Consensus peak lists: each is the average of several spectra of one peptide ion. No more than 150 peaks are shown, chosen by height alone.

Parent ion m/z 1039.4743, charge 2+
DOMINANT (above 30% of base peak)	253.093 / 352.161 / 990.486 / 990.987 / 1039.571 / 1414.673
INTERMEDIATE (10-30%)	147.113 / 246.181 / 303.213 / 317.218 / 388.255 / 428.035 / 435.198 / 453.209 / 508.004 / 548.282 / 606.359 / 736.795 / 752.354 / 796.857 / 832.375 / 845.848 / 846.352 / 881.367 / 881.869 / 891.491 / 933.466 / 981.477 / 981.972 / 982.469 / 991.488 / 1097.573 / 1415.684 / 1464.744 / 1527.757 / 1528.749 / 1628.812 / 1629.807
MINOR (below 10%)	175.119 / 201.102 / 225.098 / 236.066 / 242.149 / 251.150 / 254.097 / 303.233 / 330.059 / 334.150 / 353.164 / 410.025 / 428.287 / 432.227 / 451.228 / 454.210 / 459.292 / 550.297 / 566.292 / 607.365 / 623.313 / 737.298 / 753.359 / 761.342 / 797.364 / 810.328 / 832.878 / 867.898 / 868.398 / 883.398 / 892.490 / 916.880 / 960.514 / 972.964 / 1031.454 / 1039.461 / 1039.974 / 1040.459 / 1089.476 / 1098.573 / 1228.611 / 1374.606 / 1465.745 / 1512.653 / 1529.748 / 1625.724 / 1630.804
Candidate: DHVTLGEMH(ph)SGLDFAAAVK
Estimated probability: 0.99
Formula: C87H137N24O31PS
Protein match: Serine--tRNA ligase (serS, P0A8L1)
Position in protein: 138-156
Fragment assignments:
y1 147.113
y2 246.181
y3 317.218
y4 388.255
y5 459.292
y6 606.359
y9 891.491
y14 1512.653
y15 1625.724
b2 253.093
b3 352.161
b4 453.209
b5 566.292
b6 623.313
b7 752.354
b8 883.398
b13^2 736.795
b14^2 810.328
b15^2 845.848
b16^2 881.367
b17^2 916.880
y10-H2O 960.514
b3-H2O 334.150
b4-H2O 435.198
b5-H2O 548.282
a2 225.098
p-H3PO4^2 990.486
p^2 1039.461
int(AAV) 242.149
b2 isotope 254.097
b3 isotope 353.164
b4 isotope 454.210
y6 isotope 607.365
b13^2 isotope 737.298
b7 isotope 753.359
b15^2 isotope 846.352
b16^2 isotope 881.869
y9 isotope 892.490
p-H3PO4^2 isotope 990.987
p-H3PO4^2 2nd isotope 991.488
p^2 isotope 1039.974
p^2 2nd isotope 1040.459

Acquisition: Taxon: Escherichia coli. The method of fragmentation was HCD.